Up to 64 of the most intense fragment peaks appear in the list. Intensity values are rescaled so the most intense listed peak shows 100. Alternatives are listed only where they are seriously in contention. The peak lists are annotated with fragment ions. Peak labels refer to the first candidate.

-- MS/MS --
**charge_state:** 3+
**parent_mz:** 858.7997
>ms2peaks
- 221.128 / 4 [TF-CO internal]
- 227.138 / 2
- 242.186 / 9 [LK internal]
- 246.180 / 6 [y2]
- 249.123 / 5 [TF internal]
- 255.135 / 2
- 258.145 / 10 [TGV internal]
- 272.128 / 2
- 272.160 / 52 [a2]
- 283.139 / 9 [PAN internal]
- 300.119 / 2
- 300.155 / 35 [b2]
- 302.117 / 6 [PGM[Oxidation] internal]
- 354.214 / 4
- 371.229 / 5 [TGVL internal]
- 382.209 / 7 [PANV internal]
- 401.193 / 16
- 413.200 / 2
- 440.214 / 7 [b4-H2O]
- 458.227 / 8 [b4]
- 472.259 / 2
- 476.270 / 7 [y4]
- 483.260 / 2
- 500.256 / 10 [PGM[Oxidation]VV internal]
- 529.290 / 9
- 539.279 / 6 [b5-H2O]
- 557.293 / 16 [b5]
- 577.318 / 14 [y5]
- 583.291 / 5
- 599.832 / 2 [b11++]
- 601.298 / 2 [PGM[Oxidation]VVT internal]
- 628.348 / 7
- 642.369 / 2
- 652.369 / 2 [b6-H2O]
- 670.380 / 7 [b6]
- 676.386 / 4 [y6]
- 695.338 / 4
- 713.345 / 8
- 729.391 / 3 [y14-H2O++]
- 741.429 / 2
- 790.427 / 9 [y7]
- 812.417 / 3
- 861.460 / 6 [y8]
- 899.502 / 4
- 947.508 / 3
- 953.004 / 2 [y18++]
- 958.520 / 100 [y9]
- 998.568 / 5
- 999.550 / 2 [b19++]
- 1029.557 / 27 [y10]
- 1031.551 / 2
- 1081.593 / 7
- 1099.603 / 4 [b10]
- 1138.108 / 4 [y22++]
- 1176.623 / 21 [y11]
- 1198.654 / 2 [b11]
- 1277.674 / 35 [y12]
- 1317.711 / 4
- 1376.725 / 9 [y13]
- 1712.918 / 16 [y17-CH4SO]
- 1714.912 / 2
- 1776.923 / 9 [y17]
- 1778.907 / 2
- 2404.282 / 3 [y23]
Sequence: [Carbamidomethyl]-IETGVLKPGM[Oxidation]VVTFAPANVTTEVK, probability 75%; or [Carbamidomethyl]-IETGVLKP[Oxidation]GMVVTFAPANVTTEVK, probability 5%; or IE[Carbamidomethyl]TGVLKPGM[Oxidation]VVTFAPANVTTEVK, probability 5%

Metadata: In terms of species, the sample is from Verticillium dahliae JR2. Recorded for this sample: strain: JR2; material: mycelium; medium: potato dextrose medium; time: 72 h growth; extract: GFP-Trap affinity pull-down. Digested with trypsin. Run on Q Exactive HF. Fragments with a clear isotope pattern were recalculated as singly charged ions.